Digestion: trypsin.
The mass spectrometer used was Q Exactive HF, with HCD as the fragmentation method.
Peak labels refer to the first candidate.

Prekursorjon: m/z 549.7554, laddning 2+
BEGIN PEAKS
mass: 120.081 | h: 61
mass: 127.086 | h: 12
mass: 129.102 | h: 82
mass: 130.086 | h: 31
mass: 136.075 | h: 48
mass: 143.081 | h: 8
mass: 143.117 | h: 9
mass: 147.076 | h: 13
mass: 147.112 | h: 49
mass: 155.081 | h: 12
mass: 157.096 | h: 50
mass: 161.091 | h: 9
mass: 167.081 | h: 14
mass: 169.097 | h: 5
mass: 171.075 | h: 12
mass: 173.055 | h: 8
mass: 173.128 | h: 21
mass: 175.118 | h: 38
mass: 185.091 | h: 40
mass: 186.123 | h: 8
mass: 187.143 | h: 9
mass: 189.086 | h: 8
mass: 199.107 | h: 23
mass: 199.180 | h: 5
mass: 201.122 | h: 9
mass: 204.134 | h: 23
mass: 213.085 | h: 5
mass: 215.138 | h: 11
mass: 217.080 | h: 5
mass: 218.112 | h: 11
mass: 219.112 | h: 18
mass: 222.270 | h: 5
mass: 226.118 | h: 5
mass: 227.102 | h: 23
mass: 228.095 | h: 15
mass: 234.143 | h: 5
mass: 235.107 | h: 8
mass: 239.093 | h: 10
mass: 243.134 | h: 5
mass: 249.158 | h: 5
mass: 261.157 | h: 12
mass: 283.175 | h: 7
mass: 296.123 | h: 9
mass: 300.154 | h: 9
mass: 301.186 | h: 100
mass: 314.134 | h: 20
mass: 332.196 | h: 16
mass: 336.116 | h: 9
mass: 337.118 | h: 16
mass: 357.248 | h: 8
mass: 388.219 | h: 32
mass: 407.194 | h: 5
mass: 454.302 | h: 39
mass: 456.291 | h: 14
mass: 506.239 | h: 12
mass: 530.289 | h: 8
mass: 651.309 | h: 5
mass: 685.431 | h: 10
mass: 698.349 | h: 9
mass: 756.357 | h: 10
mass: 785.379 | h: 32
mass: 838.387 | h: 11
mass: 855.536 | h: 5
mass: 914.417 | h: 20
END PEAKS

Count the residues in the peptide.
Residue count: 10.

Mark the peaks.
imm(F) = 120.081 | int. PG-CO = 127.086 | y1-H2O+ = 129.102 | y1-NH3+ = 130.086 | imm(Y) = 136.075 | y1+ = 147.112 | int. PG = 155.081 | a2+ = 157.096 | b2-H2O+ = 167.081 | b2+ = 185.091 | y2-H2O+ = 186.123 | int. ES-CO = 189.086 | int. PE-CO = 199.107 | y2+ = 204.134 | int. ES = 217.080 | int. PE = 227.102 | int. FS = 235.107 | y3-H2O+ = 283.175 | b3-H2O+ = 296.123 | y3+ = 301.186 | b3+ = 314.134 | y4+ = 388.219 | y9++ = 506.239 | y6+ = 698.349 | y7+ = 785.379 | y8+ = 914.417

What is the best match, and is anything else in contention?
SPESYFSPGK
Estimated probability: 99%
Also possible: none in contention

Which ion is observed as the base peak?
m/z 301.186: y3+, the last 3 residues (PGK), charge 1+.